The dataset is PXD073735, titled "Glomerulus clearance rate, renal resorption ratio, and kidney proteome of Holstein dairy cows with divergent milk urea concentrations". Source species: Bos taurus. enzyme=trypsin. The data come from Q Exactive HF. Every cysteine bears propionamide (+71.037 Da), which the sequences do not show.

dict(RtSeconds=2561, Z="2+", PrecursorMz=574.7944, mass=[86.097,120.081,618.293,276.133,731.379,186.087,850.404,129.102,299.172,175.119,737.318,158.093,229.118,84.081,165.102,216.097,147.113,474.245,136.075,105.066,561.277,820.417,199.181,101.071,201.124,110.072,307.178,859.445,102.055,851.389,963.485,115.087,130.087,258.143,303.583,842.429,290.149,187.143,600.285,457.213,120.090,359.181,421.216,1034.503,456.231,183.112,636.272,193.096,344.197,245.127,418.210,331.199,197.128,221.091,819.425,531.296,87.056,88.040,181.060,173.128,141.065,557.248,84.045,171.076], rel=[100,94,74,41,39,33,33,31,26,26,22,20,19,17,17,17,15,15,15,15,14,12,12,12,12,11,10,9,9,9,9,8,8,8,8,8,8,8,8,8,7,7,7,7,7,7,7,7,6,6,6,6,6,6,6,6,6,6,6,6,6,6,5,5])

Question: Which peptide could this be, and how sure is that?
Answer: KEMQTLQDR 90%

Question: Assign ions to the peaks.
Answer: 84.05 -> imm(E-18), 84.08 -> imm(K-17), 86.10 -> imm(L/I), 88.04 -> imm(D), 101.07 -> imm(Q), 102.06 -> imm(E), 158.09 -> y1-17, 175.12 -> y1, 258.14 -> b2, 290.15 -> y2, 418.21 -> y3, 421.22 -> b7-18^2, 474.25 -> int(MQTL), 531.30 -> y4, 600.29 -> b5-18, 618.29 -> b5, 731.38 -> b6, 842.43 -> b7-17, 859.45 -> b7

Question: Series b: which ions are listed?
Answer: b2, b5, b6 and b7.

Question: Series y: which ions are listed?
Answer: y1, y2, y3 and y4.

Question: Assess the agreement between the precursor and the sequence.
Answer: The expected m/z is 574.7901, making the error +7.6 ppm.

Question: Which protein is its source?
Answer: Serine/threonine-protein kinase MRCK gamma (CDC42BPG, A0A3Q1MA37), residues 450 to 458.